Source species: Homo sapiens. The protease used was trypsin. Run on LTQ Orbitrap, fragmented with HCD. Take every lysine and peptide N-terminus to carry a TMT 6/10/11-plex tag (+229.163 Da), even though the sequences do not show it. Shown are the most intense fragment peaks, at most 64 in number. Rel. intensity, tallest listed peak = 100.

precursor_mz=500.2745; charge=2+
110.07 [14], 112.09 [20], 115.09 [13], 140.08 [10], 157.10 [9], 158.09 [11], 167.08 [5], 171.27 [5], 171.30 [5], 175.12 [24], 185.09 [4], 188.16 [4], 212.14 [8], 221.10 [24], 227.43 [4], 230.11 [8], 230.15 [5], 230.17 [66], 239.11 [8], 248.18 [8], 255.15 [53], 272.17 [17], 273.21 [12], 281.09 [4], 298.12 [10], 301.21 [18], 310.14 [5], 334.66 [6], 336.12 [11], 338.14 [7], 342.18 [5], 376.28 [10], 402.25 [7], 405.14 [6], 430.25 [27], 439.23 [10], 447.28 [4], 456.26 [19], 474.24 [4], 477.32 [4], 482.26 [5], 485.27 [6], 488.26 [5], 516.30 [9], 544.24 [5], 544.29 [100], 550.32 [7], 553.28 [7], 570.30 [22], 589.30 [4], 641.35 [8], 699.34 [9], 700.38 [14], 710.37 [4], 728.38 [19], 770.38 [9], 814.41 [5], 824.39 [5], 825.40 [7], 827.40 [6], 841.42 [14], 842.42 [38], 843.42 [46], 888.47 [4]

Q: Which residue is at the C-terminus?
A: R, that is, arginine.

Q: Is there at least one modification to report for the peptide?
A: None to report.

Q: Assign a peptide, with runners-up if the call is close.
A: AENPSPR (secure, 99%)

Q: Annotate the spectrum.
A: 175.12 is y1; 272.17 is y2; 456.26 is y4; 570.30 is y5; 699.34 is y6; 301.21 is b1; 430.25 is b2; 544.29 is b3; 641.35 is b4; 728.38 is b5; 158.09 is y1-17; 255.15 is y2-17; 342.18 is y3-17; 439.23 is y4-17; 553.28 is y5-17; 710.37 is b5-18; 273.21 is a1; 402.25 is a2; 516.30 is a3; 700.38 is a5; 157.10 is PS-28 internal; 167.08 is PS-18 internal; 185.09 is PS internal; 112.09 is imm R-17; 230.17 is whole tag